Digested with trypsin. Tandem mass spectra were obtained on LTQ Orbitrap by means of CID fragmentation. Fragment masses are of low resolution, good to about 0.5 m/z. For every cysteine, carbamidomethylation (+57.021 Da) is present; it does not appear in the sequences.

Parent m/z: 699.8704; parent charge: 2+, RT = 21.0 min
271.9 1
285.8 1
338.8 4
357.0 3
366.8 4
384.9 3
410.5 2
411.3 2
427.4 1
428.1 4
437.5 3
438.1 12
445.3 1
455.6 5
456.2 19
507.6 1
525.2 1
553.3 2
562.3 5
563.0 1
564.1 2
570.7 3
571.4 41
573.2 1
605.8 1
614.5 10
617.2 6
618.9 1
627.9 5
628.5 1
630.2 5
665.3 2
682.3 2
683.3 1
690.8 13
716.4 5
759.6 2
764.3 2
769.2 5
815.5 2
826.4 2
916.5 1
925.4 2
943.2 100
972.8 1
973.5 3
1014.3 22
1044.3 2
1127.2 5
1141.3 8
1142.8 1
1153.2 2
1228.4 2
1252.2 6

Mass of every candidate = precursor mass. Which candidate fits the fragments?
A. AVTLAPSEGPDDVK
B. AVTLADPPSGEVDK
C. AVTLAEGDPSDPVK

The answer is A. Per candidate, the matched b and y ions number 18 for A, 12 for B and 12 for C.

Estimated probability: 0.90
Ion assignments: 357.0 is a4; 384.9 is b4; 428.1 is a5; 438.1 is b5-H2O; 456.2 is b5; 553.3 is b6; 564.1 is y11^2; 614.5 is y12^2; 630.2 is y6; 690.8 is parent-H2O^2; 769.2 is b8; 943.2 is y9; 1014.3 is y10; 1127.2 is y11; 1228.4 is y12